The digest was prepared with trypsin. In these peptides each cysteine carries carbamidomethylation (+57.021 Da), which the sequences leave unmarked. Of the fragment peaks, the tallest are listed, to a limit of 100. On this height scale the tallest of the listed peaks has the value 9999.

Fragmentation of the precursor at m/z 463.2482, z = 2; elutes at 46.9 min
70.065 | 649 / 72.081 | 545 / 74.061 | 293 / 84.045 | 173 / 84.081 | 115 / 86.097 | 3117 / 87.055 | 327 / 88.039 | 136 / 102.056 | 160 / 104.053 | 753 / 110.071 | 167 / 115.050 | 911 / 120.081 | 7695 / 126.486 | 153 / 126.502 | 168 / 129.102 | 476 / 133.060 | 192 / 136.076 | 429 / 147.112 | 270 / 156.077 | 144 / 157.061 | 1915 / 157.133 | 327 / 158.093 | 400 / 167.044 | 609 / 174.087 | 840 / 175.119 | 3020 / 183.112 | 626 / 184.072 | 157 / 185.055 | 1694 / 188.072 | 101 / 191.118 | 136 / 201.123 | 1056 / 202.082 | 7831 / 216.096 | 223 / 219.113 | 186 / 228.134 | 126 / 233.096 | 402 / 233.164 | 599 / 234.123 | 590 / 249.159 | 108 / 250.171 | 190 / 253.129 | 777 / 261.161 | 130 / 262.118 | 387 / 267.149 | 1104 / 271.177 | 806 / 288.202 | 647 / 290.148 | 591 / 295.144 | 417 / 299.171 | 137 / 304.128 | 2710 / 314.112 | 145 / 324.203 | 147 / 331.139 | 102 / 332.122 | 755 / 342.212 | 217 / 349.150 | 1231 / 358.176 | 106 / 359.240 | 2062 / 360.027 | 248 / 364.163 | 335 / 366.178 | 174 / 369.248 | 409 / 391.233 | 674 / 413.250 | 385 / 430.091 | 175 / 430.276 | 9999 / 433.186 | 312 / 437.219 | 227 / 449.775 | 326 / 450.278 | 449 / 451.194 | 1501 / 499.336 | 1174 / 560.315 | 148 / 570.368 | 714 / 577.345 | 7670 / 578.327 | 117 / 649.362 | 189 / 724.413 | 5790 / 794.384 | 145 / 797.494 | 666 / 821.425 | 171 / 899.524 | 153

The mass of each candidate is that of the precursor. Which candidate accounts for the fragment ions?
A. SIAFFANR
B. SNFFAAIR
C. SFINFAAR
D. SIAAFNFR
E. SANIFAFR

Choice B (SNFFAAIR). Counting the matched b and y ions gives 2 for A, 8 for B, 1 for C, 2 for D and 1 for E.

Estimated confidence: secure, 99%
Identified fragments: 175.119 (y1), 288.202 (y2), 359.240 (y3), 430.276 (y4), 577.345 (y5), 724.413 (y6), 202.082 (b2), 349.150 (b3), 158.093 (y1-NH3), 271.177 (y2-NH3), 342.212 (y3-NH3), 413.250 (y4-NH3), 560.315 (y5-NH3), 821.425 (y7-NH3), 184.072 (b2-H2O), 185.055 (b2-NH3), 331.139 (b3-H2O), 332.122 (b3-NH3), 174.087 (a2), 191.118 (int. FA-CO), 219.113 (int. FA), 234.123 (int. NF-CO), 262.118 (int. NF), 267.149 (int. FF-CO), 290.148 (int. FAA), 295.144 (int. FF), 366.178 (int. FFA), 437.219 (int. FFAA), 86.097 (imm. L/I), 87.055 (imm. N), 120.081 (imm. F)